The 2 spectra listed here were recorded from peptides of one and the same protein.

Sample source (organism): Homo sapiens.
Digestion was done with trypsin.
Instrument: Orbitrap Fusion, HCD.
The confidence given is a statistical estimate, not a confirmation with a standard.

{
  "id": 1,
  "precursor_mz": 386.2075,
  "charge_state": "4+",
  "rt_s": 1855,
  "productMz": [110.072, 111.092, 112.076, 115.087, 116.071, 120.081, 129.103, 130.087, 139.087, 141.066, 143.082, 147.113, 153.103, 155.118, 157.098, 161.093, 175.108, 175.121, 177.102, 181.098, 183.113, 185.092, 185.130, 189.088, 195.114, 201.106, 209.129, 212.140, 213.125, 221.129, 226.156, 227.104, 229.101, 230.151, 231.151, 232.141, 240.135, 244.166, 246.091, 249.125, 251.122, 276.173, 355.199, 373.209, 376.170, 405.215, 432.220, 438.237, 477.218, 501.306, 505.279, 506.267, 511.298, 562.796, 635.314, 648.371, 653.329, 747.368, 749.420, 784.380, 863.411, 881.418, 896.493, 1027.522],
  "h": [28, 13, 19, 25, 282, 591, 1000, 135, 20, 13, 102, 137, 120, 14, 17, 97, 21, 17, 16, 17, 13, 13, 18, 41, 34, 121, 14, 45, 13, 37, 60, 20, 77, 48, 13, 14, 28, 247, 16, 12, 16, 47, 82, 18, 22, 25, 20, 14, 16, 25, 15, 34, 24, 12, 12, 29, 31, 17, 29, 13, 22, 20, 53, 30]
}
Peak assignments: 147.113 y1 +K; 244.166 y2 +P; 373.209 y3 +E; 501.306 y4 +K; 648.371 y5 +F; 749.420 y6 +T; 896.493 y7 +F; 1027.522 y8 +M; 562.796 y9^2 +P; 189.088 b2 +ST; 129.103 y1-H2O; 130.087 y1-NH3; 226.156 y2-H2O; 355.199 y3-H2O; 201.106 b4-NH3^2; 161.093 a2; 376.170 internal PMF; 405.215 internal FKE; 477.218 internal PMFT; 120.081 imm. F
Candidates, best first:
1) STTKPMFTFKEPK | confident, 99%

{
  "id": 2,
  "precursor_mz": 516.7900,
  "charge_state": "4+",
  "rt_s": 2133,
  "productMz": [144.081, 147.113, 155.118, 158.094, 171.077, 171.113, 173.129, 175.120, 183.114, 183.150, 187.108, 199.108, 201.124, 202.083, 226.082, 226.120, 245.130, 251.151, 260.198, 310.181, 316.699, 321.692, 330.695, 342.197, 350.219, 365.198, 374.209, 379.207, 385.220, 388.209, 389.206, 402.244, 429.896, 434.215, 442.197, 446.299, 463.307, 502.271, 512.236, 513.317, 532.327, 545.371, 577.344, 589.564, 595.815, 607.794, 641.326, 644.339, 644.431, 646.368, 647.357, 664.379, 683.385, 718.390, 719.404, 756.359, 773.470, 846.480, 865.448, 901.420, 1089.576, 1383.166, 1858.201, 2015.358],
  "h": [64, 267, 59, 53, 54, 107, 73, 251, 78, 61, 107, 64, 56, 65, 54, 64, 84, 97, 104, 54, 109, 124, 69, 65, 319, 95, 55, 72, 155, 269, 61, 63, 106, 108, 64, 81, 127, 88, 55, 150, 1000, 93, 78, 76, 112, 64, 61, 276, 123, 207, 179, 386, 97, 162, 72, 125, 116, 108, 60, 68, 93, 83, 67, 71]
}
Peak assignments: 175.120 y1 +R; 532.327 y4 +PFL; 647.357 y5 +D; 718.390 y6 +A; 846.480 y7 +K; 1089.576 y9 +NE; 595.815 y10^2 +T; 644.339 y11^2 +P; 429.896 y11^3; 350.219 b3 +IVH; 463.307 b4 +I; 577.344 b5 +N; 664.379 b6 +S; 158.094 y1-NH3; 646.368 b6-H2O; 171.113 internal PT-CO; 173.129 internal SI-CO; 183.114 internal SI-H2O; 199.108 internal PT; 201.124 internal SI; 202.083 internal NS; 245.130 internal PF; 251.151 internal HI; 442.197 internal PTNE; 641.326 internal PTNEKA
Candidates, best first:
1) IVHINSIPTNEKADPFLR | confident, 99%

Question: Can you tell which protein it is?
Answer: Synaptopodin-2 (SYNPO2, Q9UMS6).

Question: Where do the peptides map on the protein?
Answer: IVHINSIPTNEKADPFLR (238-255), STTKPMFTFKEPK (691-703).

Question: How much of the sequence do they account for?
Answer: The covered part amounts to 31 of 1093 residues (3%).